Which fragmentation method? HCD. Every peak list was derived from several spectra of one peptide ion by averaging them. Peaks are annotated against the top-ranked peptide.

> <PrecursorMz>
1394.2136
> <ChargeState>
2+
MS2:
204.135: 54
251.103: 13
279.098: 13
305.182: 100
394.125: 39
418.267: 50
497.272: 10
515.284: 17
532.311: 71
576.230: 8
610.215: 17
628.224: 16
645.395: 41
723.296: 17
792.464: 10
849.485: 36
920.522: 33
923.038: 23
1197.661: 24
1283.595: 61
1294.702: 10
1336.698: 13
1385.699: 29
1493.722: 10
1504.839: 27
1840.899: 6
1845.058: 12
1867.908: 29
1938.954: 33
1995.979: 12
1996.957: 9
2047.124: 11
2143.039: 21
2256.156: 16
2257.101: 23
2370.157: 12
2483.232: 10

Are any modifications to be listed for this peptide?
Nope.

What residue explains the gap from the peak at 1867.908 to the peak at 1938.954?
The peaks are 71.046 apart, matching alanine (A) with residue mass 71.037.

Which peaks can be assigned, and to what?
y2: 204.135
y3: 305.182
y4: 418.267
y5: 532.311
y6: 645.395
y7: 792.464
y8: 849.485
y9: 920.522
y13: 1294.702
y15: 1504.839
y18: 1845.058
y18++: 923.038
y20: 2047.124
y23++: 1197.661
y25++: 1336.698
b2: 279.098
b3: 394.125
b5: 628.224
b11: 1283.595
b13: 1493.722
b17: 1867.908
b18: 1938.954
b19: 1995.979
b20: 2143.039
b22: 2370.157
b23: 2483.232
y5-NH3: 515.284
b5-H2O: 610.215
b6-H2O: 723.296
a2: 251.103
precursor-NH3++: 1385.699
b19 13C: 1996.957

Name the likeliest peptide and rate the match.
  DYDFSISDALRPLTSSVAGFLNLTGK (confidence 99%)

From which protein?
Isoaspartyl dipeptidase (iadA, P39377), residues 320 to 345.

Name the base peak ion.
For m/z 305.182, the assignment is y3: the last 3 residues (TGK), charge 1+.